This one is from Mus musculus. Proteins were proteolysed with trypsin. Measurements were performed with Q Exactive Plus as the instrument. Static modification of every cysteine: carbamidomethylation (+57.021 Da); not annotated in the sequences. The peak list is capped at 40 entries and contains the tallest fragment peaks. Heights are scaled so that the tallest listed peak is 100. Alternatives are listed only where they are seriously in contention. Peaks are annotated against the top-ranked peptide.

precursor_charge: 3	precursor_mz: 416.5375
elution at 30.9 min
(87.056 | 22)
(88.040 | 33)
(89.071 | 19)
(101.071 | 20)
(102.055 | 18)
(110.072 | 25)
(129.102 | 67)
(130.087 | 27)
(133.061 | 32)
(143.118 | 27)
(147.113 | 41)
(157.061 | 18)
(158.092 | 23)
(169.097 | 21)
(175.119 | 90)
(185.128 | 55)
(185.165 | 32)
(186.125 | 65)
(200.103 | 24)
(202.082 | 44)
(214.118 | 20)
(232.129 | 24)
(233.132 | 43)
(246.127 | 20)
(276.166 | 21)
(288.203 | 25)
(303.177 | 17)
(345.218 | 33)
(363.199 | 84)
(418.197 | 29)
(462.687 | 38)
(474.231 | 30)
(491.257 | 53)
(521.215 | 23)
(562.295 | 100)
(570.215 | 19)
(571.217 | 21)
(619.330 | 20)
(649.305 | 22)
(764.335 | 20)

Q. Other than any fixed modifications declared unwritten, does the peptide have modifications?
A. No, none.

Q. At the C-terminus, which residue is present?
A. Arginine, i.e. R.

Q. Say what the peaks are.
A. 87.056 [immonium N]; 88.040 [immonium D]; 101.071 [immonium Q]; 158.092 [y1-NH3]; 175.119 [y1]; 202.082 [b2]; 276.166 [y2]; 363.199 [y3]; 474.231 [y9²⁺]; 491.257 [y4]; 562.295 [y5]; 570.215 [b6-NH3]

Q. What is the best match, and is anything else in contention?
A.
1. SNVNDGVAQSTR (confident)

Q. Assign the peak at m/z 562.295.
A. At m/z 562.295: y5, corresponding to the last 5 residues (AQSTR), charge 1+.

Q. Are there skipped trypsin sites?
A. Missed sites: 0.

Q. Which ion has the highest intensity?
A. At m/z 562.295 the ion is y5, which denotes the last 5 residues (AQSTR), charge 1+.

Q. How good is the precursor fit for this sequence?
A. Expected m/z 416.5373; deviation +0.4 ppm.